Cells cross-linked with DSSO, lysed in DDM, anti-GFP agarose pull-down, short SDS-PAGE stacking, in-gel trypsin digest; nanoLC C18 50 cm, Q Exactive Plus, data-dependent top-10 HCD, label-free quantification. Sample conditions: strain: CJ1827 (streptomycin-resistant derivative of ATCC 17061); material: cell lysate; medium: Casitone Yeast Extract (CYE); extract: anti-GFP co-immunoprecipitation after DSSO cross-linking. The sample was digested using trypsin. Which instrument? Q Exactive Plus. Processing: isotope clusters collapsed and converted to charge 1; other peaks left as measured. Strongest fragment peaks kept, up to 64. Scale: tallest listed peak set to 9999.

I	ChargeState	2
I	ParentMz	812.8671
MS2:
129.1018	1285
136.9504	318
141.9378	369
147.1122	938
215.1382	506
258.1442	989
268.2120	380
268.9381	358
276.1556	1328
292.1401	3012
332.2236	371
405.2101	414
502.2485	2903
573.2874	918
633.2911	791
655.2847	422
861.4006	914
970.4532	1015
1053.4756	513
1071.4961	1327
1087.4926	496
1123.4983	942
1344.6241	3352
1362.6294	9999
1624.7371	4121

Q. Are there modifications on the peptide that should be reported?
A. Yes, as follows: carbamidomethylation on H4.

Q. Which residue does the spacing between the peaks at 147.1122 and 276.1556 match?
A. The match is glutamate (E): gap 129.0434, residue mass 129.0426.

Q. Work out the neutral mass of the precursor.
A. Subtract 1.00728 from the m/z and multiply the result by 2: 1623.720 Da.

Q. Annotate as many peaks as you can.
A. 147.1122 (y1) | 276.1556 (y2) | 502.2485 (y4) | 573.2874 (y5) | 970.4532 (y8) | 1071.4961 (y9) | 633.2911 (y10^2+) | 1362.6294 (y11) | 655.2847 (b5) | 1123.4983 (b9) | 129.1018 (y1-H2O) | 258.1442 (y2-H2O) | 1053.4756 (y9-H2O) | 1344.6241 (y11-H2O) | 292.1401 (PH[+57.0215] internal)

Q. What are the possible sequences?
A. FDPH[+57.0215]TSYFAPEEK
Estimated confidence: highly likely, 90%

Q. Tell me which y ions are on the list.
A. y1, y2, y4, y5, y8, y9, y10 and y11.

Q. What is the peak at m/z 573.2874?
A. m/z 573.2874, ion y5, the last 5 residues (APEEK), charge 1+.

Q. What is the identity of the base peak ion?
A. At m/z 1362.6294: y11, corresponding to the last 11 residues (PHTSYFAPEEK), charge 1+.

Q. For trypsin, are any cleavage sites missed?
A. No.